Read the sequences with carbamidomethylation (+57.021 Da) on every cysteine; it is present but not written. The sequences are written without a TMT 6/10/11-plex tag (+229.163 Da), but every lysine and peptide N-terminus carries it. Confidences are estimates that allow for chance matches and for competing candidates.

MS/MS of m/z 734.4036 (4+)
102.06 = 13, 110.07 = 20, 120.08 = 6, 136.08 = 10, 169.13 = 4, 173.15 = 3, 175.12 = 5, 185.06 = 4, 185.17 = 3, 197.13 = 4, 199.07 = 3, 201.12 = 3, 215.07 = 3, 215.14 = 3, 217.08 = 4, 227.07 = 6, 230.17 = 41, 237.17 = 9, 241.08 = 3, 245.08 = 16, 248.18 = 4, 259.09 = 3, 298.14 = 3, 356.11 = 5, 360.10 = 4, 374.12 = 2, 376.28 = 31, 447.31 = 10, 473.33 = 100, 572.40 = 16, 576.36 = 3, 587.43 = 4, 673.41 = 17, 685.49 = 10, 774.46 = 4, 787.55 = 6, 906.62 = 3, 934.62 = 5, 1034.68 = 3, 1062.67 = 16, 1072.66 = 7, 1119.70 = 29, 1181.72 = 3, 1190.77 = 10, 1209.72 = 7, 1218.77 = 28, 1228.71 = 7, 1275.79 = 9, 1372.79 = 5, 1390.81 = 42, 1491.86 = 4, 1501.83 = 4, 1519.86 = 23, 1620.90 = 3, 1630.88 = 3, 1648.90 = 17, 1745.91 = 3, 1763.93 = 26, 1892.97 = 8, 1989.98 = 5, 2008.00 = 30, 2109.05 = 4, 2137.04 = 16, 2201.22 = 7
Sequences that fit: {"KVTFQGVGDEEDEDEIIVPK": "99%"}
Modifications: only the fixed ones
Mass error: +0.4 ppm
Backbone bonds with an ion: 18 of 19
Source protein: CD2 antigen cytoplasmic tail-binding protein 2 (CD2BP2, O95400)
Peak labels: 376.28 is y1, 473.33 is y2, 237.17 is y2++, 572.40 is y3, 685.49 is y4, 587.43 is b1, 787.55 is b3, 934.62 is b4, 1062.67 is b5, 1119.70 is b6, 1218.77 is b7, 1275.79 is b8, 1390.81 is b9, 1519.86 is b10, 1648.90 is b11, 1763.93 is b12, 1892.97 is b13, 2008.00 is b14, 2137.04 is b15, 1630.88 is b11-H2O, 1745.91 is b12-H2O, 1989.98 is b14-H2O, 906.62 is a4, 1034.68 is a5, 1190.77 is a7, 1491.86 is a10, 1620.90 is a11, 2109.05 is a15, 169.13 is int VP-CO, 197.13 is int VP, 201.12 is int VT, 217.08 is int DE-CO, 227.07 is int DE-H2O, 241.08 is int EE-H2O, 245.08 is int DE, 259.09 is int EE, 356.11 is int DEE-H2O, 360.10 is int DED, 374.12 is int DEE, 102.06 is imm. E, 120.08 is imm. F, 230.17 is whole tag

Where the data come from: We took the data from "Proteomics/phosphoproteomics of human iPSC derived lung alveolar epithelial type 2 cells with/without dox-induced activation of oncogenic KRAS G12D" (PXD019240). Derived from Homo sapiens. Recorded for this sample: strain: iPSC line with NKX2-1 GFP and SFTPC tdTomato reporters; material: iPSC-derived alveolar epithelial type 2 cells; genotype: doxycycline-inducible KRAS G12D in AAVS1; extract: whole proteome; tmt mix: doxycycline vs vehicle. The digestion used trypsin. The instrument was Q Exactive HF-X. Note that fragments of known charge are reported as if singly charged.